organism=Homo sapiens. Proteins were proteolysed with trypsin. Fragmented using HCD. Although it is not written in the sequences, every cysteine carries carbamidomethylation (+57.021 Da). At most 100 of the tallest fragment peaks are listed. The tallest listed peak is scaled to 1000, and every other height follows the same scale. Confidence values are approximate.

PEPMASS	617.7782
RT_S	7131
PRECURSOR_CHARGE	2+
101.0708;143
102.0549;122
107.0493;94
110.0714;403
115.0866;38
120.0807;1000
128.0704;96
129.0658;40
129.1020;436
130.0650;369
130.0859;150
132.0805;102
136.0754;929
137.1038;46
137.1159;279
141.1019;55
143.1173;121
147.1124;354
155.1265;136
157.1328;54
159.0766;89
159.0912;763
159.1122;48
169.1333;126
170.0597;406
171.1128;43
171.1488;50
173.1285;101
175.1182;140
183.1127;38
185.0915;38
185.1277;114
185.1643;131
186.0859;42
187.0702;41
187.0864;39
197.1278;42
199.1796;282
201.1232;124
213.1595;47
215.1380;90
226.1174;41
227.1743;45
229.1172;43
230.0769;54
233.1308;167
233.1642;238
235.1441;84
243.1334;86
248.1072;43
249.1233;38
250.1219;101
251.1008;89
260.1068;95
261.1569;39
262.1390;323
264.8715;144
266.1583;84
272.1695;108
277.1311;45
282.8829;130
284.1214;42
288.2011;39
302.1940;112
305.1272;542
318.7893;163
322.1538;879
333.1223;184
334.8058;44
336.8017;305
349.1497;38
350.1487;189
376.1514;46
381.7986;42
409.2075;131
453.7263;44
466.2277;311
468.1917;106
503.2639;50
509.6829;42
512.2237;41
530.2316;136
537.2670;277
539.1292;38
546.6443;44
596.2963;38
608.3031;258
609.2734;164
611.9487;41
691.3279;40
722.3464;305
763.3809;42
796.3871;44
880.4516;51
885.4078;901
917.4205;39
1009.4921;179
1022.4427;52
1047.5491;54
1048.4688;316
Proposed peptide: WYYNAAGFN[Deamidated]K
Chance of being right: 99%
Elemental formula: C60H75N13O16
Monoisotopic mass: 1233.5455 Da
Cleavages seen: 9 of 9
Protein: Cytochrome b-c1 complex subunit 7 (UQCRB, P14927)
Organism: Homo sapiens
Precursor neutral mass: 1233.542 Da
Residues whose order the peaks leave open: none
Matched peaks:
ion	m/z
int. AG-CO	101.0708
F immonium	120.0807
int. AG	129.0658
y1-H2O	129.1020
y1-NH3	130.0859
Y immonium	136.0754
y1	147.1124
W immonium	159.0912
int. NA	186.0859
y2	262.1390
a2	322.1538
int. YNA	349.1497
b2	350.1487
y3	409.2075
y4	466.2277
y5	537.2670
y6	608.3031
y7	722.3464
y8	885.4078
y9	1048.4688